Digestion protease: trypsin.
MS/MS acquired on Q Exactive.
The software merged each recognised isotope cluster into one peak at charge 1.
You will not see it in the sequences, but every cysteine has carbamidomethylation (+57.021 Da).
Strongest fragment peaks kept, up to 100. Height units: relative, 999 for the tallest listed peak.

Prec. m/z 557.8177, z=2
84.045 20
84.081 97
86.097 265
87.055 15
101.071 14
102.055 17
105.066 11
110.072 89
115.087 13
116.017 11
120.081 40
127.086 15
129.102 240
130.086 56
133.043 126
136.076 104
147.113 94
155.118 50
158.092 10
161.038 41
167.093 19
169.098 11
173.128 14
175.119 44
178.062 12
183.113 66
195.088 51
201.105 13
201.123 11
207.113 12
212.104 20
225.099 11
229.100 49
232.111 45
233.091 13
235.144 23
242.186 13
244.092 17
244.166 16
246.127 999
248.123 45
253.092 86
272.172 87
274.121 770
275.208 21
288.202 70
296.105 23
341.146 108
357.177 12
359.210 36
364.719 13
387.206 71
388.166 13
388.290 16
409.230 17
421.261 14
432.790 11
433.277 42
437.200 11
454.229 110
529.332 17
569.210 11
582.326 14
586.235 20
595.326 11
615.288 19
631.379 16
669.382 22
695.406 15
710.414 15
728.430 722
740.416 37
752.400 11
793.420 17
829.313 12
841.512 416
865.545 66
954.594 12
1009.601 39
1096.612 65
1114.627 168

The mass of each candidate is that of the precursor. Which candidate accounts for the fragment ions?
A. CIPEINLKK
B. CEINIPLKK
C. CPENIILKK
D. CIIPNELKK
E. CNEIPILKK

Choice D (CIIPNELKK). Number of matched b and y ions: 7 for A, 4 for B, 4 for C, 11 for D and 4 for E.

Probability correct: 99%
Ion assignments: y1 at 147.11, y2 at 275.21, y3 at 388.29, y5 at 631.38, y6 at 728.43, y6^2 at 364.72, y7 at 841.51, y7^2 at 421.26, y8 at 954.59, b2 at 274.12, b3 at 387.21, y1-18 at 129.10, y1-17 at 130.09, y6-18 at 710.41, a1 at 133.04, a2 at 246.13, a3 at 359.21, p at 1114.63, internal-PN at 212.10, internal-LK at 242.19, internal-NE at 244.09, internal-PNE at 341.15, internal-NEL at 357.18, internal-IPNE at 454.23, internal-PNELK at 582.33, immonium E-18 at 84.05, immonium K-17 at 84.08, immonium L/I at 86.10, immonium N at 87.06, immonium E at 102.06